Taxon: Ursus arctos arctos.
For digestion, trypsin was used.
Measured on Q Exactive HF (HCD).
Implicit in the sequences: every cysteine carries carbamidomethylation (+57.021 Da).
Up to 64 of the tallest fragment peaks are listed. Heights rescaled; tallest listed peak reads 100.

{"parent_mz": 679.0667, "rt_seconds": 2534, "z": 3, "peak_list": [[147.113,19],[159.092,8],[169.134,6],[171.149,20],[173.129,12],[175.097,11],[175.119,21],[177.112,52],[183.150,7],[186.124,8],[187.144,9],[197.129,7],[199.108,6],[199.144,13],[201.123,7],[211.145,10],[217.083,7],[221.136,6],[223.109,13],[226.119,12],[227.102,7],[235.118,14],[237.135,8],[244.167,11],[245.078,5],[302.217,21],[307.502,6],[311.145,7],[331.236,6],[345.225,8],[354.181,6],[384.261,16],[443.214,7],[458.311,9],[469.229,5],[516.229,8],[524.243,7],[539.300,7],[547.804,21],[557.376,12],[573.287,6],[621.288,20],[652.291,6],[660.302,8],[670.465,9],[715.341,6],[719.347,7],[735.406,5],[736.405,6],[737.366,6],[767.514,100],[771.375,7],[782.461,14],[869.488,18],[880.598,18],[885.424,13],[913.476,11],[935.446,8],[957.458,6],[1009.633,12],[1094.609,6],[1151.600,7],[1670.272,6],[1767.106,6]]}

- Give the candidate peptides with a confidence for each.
  #1 VVLSSGSGPELELPLVLGLR: high

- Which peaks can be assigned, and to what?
  175.119 y(1)
345.225 y(3)
458.311 y(4)
557.376 y(5)
670.465 y(6)
767.514 y(7)
384.261 y(7)^2
880.598 y(8)
1009.633 y(9)
199.144 b(2)
171.149 a(2)
469.229 internal PELE

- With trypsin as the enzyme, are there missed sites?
  None.